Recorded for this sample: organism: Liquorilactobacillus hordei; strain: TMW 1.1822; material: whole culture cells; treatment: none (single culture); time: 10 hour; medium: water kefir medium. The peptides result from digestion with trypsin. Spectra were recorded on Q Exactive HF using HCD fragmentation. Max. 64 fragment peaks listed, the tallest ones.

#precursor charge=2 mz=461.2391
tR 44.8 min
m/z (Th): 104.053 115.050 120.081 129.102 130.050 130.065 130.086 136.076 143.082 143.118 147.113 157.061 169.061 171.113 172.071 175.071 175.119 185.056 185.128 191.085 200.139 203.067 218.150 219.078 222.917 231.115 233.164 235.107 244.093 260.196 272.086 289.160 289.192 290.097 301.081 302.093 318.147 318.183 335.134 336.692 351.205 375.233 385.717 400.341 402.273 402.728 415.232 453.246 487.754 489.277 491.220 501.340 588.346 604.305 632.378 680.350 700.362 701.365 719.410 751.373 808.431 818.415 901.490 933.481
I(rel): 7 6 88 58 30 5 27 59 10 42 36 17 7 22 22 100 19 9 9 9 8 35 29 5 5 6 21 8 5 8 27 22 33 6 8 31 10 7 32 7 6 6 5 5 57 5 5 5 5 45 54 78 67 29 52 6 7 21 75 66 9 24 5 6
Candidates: {"DSSMVLAAK": 0.99}
Modified residues: none; Share of listed intensity explained: 43%; Protein: Phosphate acyltransferase (plsX, A0A3Q8CCI9); Location: 76-84; Precursor neutral mass: 920.464 Da
Ion assignments: 147.113 (y1), 218.150 (y2), 289.192 (y3), 402.273 (y4), 501.340 (y5), 632.378 (y6), 719.410 (y7), 203.067 (b2), 290.097 (b3), 129.102 (y1-H2O), 130.086 (y1-NH3), 200.139 (y2-H2O), 351.205 (y7-H2O++), 185.056 (b2-H2O), 272.086 (b3-H2O), 175.071 (a2), 318.147 (SMV internal), 104.053 (immonium M)
Likely also present: NGYVNLSR, 2+, precursor 461.74. Ions: 172.071 (b2), 175.119 (y1), 335.134 (b3), 375.233 (y3), 489.277 (y4), 588.346 (y5), 808.431 (y7)